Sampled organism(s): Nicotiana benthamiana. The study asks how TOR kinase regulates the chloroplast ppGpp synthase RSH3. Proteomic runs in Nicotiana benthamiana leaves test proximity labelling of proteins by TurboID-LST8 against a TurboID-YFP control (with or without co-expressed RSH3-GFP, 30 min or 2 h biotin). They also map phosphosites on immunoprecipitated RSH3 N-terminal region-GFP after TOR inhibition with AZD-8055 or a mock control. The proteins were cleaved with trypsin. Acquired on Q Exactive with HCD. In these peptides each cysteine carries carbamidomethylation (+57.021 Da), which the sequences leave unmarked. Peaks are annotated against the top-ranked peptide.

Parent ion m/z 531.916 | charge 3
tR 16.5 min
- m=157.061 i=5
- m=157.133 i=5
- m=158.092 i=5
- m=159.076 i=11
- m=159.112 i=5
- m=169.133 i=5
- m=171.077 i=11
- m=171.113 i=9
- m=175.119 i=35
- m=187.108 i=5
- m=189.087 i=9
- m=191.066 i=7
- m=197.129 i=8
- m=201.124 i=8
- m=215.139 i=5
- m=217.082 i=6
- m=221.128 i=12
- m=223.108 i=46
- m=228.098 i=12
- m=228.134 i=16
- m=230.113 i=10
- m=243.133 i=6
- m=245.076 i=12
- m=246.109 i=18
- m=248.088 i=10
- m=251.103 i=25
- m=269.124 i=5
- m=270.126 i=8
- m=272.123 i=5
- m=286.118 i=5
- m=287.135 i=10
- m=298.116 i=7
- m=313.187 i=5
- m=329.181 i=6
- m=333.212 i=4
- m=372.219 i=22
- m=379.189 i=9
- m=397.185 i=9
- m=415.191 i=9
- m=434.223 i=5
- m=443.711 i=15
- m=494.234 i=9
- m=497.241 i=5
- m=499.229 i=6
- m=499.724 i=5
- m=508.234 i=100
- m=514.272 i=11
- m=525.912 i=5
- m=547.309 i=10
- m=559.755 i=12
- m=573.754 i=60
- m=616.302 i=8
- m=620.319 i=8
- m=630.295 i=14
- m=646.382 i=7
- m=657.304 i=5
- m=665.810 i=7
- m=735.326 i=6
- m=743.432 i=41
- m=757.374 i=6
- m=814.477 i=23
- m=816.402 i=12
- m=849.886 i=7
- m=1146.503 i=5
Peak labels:
620.319 → b5+
757.374 → b6+
379.189 → b6++
443.711 → b7++
508.234 → b8++
1146.503 → b9+
573.754 → b9++
630.295 → b10++
665.810 → b11++
189.087 → y2-H2O+
246.109 → y3-H2O+
499.229 → b8-H2O++
499.724 → b8-NH3++
657.304 → b11-NH3++
525.912 → parent-H2O+++
230.113 → int AGT
Possible identities: {"RQFSTHEEMIAGTS": 0.99}
Modified residues: none
Elemental formula: C66H104N20O24S
Calculated mass: 1592.7253 Da
Matched intensity: 35%
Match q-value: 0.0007
Neutral mass: 1592.726 Da
Cleavage: one end was not made by the enzyme